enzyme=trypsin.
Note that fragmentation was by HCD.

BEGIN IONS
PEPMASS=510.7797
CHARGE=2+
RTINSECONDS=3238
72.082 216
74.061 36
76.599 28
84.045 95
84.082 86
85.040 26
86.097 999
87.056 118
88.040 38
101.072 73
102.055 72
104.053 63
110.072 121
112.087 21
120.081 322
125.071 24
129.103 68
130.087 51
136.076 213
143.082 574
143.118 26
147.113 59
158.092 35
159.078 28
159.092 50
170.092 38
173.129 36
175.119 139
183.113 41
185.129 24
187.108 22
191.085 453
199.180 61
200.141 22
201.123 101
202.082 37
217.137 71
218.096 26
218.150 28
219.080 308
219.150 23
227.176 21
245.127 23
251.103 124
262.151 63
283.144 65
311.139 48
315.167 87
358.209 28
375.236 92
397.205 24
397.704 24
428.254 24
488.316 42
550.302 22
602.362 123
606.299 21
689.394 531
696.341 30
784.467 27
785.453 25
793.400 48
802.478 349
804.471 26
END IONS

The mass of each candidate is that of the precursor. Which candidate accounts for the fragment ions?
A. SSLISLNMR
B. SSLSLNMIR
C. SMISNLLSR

Choose C, SMISNLLSR.

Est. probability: 99%
Annotated peaks:
| m/z | ion |
|---|---|
| 175.12 | y1 +R |
| 262.15 | y2 +S |
| 375.24 | y3 +L |
| 488.32 | y4 +L |
| 602.36 | y5 +N |
| 689.39 | y6 +S |
| 802.48 | y7 +I |
| 219.08 | b2 +SM |
| 158.09 | y1-NH3 |
| 245.13 | y2-NH3 |
| 358.21 | y3-NH3 |
| 784.47 | y7-H2O |
| 785.45 | y7-NH3 |
| 191.09 | a2 |
| 173.13 | internal IS-CO |
| 183.11 | internal IS-H2O |
| 199.18 | internal LL-CO |
| 201.12 | internal IS |
| 202.08 | internal SN |
| 227.18 | internal LL |
| 315.17 | internal ISN |
| 428.25 | internal ISNL |
| 86.10 | imm L/I |
| 87.06 | imm N |
| 104.05 | imm M |
| 112.09 | imm R-NH3 |